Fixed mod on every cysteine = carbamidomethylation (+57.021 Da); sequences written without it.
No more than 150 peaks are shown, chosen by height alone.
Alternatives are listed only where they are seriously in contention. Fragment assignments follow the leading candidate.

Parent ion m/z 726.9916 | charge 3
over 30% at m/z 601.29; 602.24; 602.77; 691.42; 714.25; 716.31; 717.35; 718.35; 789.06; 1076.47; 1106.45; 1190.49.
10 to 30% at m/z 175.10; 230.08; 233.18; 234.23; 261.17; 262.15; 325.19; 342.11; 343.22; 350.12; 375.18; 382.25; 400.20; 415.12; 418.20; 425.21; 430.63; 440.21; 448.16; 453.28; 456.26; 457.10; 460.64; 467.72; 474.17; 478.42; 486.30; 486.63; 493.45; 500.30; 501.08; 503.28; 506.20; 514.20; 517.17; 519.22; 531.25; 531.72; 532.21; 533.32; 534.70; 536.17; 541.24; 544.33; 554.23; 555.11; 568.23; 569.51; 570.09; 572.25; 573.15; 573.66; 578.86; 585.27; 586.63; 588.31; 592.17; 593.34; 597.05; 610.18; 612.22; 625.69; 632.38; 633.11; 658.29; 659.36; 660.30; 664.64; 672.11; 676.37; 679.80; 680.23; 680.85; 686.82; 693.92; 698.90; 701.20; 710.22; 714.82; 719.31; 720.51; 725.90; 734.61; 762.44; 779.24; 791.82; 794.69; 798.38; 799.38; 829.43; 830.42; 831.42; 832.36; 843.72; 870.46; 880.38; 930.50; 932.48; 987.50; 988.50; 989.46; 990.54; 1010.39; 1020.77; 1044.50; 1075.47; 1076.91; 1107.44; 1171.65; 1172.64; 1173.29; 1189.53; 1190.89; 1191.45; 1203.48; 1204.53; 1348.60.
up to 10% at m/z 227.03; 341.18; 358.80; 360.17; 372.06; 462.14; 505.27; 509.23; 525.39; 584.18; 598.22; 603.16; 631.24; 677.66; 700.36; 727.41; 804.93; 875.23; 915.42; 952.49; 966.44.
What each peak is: 175.10 is y1 +R, 448.16 is y3 +LC, 779.24 is y6 +DES, 880.38 is y7 +T, 1106.45 is y9 +PE, 1203.48 is y10 +P, 602.24 is y10++, 230.08 is b2 +TQ, 418.20 is b4 +TS, 716.31 is b7 +PNS, 601.29 is a6, 1107.44 is y9 13C, 1204.53 is y10 13C
Assignment: TQTSPNSPYPPETDESLCR (99%)
Elemental formula: C90H139N25O36S
Precursor error: -0.3 ppm
Cleavages seen: 9 of 18
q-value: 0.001
Organism: Trichodesmium erythraeum
Precursor neutral mass: 2177.953 Da
Order not shown by the fragments: T1-Q2, T3-S4, P5-S7, P8-Y9, P11-E12, D14-S16, L17-C18

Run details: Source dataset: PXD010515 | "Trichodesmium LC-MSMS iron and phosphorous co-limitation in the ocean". Organism of origin: Trichodesmium erythraeum IMS101. Sample conditions: strain: IMS101. enzyme=trypsin. The spectra were recorded on Orbitrap Fusion. Expect fragment mass errors of up to 0.5 m/z.